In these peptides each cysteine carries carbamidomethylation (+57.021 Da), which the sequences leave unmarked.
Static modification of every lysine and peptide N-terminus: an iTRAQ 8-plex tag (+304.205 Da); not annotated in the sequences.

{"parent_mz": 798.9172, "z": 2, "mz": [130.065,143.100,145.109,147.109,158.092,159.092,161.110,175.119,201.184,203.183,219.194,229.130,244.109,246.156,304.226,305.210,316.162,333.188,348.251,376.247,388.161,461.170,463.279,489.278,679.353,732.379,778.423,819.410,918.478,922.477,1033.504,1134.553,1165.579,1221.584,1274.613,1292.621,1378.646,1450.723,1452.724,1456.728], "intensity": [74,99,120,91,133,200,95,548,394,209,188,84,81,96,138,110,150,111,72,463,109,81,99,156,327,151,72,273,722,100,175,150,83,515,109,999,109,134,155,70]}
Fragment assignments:
175.119 → y1
246.156 → y2
333.188 → y3
489.278 → y5
732.379 → y7
819.410 → y8
918.478 → y9
1033.504 → y10
1134.553 → y11
1221.584 → y12
376.247 → b1
463.279 → b2
679.353 → b4
778.423 → b5
922.477 → b7
1165.579 → b9
158.092 → y1-NH3
229.130 → y2-NH3
316.162 → y3-NH3
348.251 → a1
244.109 → internal GW
388.161 → internal SGWG
159.092 → imm(W)
305.210 → cleaved tag
Peptide call: ASTDVSGWGVSAR (high, 99%)
PTMs: only the fixed ones; Chemical formula: C61[13C]7H109N20[15N]O23; Mass error: -0.7 ppm; Intensity explained: 62%; Bonds covered: 12 of 12; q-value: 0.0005; Source protein: Uncharacterized protein (PHATRDRAFT_49286, B7GA37); Protein positions: 119-131; Taxon: Phaeodactylum tricornutum; Precursor neutral mass: 1595.820 Da; Order not fixed by the main ion series: none

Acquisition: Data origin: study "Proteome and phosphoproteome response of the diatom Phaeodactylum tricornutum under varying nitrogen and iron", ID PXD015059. This sample is of Phaeodactylum tricornutum origin. Sample details: material: cells. The protein sample was treated with trypsin for digestion. Acquired on LTQ Orbitrap Velos.